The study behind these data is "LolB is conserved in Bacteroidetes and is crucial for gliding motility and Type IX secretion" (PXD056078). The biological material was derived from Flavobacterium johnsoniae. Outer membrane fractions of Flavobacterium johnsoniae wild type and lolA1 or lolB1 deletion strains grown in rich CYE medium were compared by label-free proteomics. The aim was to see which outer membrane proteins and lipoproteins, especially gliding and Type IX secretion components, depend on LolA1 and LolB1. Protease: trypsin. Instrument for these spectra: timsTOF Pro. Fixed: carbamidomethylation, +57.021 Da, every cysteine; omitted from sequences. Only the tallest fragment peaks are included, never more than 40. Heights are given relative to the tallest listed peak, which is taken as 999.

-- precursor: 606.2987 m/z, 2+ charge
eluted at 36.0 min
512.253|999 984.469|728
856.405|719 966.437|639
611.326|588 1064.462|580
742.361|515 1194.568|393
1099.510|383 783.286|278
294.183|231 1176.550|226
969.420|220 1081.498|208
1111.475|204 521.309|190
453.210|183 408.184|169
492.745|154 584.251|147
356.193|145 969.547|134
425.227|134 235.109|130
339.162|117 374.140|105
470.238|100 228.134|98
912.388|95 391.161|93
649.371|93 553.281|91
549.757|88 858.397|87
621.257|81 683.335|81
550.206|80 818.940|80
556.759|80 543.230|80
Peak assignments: y2 at 294.183, y3 at 425.227, y4 at 512.253, y5 at 611.326, y6 at 742.361, y7 at 856.405, y8 at 984.469, y8^2 at 492.745, y9^2 at 549.757, b2 at 228.134, b3 at 356.193, b4 at 470.238, y8-18 at 966.437, y9-17 at 1081.498, b3-17 at 339.162, b4-17 at 453.210, b5-17 at 584.251
Ranking: {"LNQNMVSMFK": 0.99}
Modified residues: none | Chemical formula: C52H86N14O15S2 | Calculated mass: 1210.5839 Da | Mass error: -0.8 ppm | Matched intensity: 59% | Bonds covered: 8 of 9 | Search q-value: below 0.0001 | Protein: Transporter, CPA2 family (SAMN05444388_11199, A0A1M5TER6) | Position in protein: 546-555 | Taxon: Flavobacterium johnsoniae | Neutral mass: 1210.583 Da